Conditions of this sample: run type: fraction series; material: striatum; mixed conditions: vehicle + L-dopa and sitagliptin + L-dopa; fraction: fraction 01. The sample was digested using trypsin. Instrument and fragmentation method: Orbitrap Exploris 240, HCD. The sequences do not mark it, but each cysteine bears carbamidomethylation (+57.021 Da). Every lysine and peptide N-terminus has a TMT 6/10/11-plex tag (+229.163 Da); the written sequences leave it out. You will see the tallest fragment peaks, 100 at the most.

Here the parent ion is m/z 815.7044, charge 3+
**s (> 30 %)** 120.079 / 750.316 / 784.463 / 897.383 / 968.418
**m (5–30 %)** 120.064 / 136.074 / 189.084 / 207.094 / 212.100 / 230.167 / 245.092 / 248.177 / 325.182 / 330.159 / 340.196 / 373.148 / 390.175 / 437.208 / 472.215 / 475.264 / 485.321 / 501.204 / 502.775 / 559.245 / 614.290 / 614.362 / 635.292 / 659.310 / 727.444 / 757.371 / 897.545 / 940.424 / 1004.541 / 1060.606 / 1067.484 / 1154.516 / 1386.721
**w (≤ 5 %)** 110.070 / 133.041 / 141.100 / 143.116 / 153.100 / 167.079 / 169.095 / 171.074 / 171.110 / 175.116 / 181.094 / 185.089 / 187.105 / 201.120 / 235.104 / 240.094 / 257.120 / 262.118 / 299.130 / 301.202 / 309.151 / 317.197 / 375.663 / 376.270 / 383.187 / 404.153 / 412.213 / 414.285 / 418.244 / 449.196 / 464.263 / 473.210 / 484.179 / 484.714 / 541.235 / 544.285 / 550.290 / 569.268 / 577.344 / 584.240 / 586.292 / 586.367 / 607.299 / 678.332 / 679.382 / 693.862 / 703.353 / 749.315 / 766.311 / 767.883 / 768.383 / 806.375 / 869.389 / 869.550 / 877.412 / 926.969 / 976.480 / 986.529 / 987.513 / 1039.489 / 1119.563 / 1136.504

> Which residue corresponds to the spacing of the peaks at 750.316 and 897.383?
Peak-to-peak difference 147.067; matches phenylalanine (F), residue mass 147.068.

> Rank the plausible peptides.
STGCDFAVSPNLM[Oxidation]PM[Oxidation]QQIST 0.99

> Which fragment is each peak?
y1: 120.064
imm(F): 120.079
imm(C(cam)): 133.041
y2-H2O: 189.084
y2: 207.094
intact tag: 230.167
int SPN: 299.130
b1: 317.197
int PNL: 325.182
int PM[Oxidation]Q: 373.148
int M[Oxidation]QQ: 404.153
int SPNL: 412.213
b2: 418.244
int PNLM[Oxidation]: 472.215
b3: 475.264
int PM[Oxidation]QQ: 501.204
int PNLM[Oxidation]P: 569.268
a4: 607.299
int PM[Oxidation]QQI: 614.290
b4: 635.292
b5: 750.316
a6: 869.389
b6: 897.383
a7: 940.424
b7: 968.418
a8: 1039.489
b8: 1067.484
b9-H2O: 1136.504
b9: 1154.516

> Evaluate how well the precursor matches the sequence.
The theoretical value, m/z 815.7148, yields a relative error of -12.7 ppm.

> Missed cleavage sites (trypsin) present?
None.